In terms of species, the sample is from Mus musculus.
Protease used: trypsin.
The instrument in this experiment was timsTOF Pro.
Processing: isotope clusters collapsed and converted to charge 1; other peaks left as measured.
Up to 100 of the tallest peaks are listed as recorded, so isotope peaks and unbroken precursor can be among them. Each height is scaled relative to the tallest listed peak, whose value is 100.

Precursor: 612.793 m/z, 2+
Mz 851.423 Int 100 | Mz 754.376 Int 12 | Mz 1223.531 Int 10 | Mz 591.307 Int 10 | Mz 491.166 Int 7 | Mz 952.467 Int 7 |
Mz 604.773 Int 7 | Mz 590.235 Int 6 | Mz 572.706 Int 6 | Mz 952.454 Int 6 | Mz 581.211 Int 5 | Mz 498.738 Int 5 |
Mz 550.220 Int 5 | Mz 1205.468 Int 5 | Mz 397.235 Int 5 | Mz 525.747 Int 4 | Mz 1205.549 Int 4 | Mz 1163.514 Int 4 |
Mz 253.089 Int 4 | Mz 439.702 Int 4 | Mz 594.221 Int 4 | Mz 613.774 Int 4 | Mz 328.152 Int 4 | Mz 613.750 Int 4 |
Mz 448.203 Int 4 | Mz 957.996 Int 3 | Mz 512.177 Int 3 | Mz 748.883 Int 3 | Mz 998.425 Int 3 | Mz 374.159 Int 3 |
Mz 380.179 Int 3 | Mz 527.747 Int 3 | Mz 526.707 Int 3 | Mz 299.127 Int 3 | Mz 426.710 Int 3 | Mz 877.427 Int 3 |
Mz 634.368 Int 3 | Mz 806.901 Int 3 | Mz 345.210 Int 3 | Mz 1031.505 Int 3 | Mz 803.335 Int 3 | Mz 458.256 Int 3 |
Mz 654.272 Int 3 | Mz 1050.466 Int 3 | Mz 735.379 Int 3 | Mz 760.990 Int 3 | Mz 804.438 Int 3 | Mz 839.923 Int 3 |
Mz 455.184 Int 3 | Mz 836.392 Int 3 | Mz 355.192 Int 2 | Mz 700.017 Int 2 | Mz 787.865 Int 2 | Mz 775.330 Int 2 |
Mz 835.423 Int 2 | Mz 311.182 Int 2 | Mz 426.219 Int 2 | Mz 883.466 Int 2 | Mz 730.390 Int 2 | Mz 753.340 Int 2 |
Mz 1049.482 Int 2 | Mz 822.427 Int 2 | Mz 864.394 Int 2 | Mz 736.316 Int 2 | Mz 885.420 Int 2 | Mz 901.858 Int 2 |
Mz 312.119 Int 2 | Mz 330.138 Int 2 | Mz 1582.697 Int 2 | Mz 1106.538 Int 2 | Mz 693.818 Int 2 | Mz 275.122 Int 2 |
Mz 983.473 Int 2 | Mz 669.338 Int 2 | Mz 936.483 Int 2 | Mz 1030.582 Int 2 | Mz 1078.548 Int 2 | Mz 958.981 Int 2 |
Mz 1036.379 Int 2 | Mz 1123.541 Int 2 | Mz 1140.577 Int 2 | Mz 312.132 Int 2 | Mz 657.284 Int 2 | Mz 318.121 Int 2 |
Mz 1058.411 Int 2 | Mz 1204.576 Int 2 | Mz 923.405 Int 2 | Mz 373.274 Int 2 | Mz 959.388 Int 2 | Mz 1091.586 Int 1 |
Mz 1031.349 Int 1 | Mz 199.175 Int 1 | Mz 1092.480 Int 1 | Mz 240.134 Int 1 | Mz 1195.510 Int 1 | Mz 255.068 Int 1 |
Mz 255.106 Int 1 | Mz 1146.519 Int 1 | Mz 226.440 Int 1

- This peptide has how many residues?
  The peptide is 10 residues long.

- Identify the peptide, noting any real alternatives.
  TGNTPYWMVR
Match confidence: 99%

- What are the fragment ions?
  y4 591.307, y5 754.376, y6 851.423, y6++ 426.219, y7 952.467, y9 1123.541, b9 1050.466, y8-NH3 1049.482, b3-H2O 255.106, b7-NH3 803.335

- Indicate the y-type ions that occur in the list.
  y4, y5, y6, y7 and y9.

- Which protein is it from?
  Cathepsin O (Ctso, Q8BM88), residues 270 to 279.

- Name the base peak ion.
  The signal at m/z 851.423 corresponds to y6, namely the last 6 residues (PYWMVR), charge 1+.